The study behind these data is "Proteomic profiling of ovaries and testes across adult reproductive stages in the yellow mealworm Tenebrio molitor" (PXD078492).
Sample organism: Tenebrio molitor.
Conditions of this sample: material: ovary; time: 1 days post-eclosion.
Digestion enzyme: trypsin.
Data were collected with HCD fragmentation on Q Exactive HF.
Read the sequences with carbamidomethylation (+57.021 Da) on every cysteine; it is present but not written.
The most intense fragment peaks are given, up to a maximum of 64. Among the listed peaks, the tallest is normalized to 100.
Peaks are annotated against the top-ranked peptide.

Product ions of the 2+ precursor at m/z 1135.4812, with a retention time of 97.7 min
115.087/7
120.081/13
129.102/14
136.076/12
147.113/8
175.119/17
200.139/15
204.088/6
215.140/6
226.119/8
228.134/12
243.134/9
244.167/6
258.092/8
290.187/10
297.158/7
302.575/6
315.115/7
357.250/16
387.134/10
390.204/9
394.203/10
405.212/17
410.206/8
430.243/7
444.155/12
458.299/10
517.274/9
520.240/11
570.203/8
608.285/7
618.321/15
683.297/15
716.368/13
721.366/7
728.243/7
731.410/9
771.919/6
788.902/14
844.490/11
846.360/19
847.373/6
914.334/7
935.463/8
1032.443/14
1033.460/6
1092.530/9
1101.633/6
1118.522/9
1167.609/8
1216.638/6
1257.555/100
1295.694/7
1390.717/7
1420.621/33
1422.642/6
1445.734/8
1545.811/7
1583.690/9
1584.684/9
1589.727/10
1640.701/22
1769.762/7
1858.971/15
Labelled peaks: 175.12 -> y1 +R, 405.21 -> y3 +TE, 520.24 -> y4 +D, 683.30 -> y5 +Y, 846.36 -> y6 +Y, 1032.44 -> y7 +W, 1257.56 -> y9 +PQ, 1420.62 -> y10 +Y, 1583.69 -> y11 +Y, 1640.70 -> y12 +G, 1769.76 -> y13 +E, 226.12 -> b3-H2O, 315.12 -> int. GPC, 387.13 -> int. PCE, 444.16 -> int. GPCE, 136.08 -> Y immonium, 1584.68 -> y11 isotope
Suggested sequence: VSGPCEGYYPQWYYDTER
Confidence: firm
Modified residues: only the fixed ones
Chemical formula: C103H136N24O33S
Precursor mass error: +2.5 ppm
Matched intensity: 44%
Protein: Papilin (GEV33_013109, A0A8J6H7X7)
Organism: Tenebrio molitor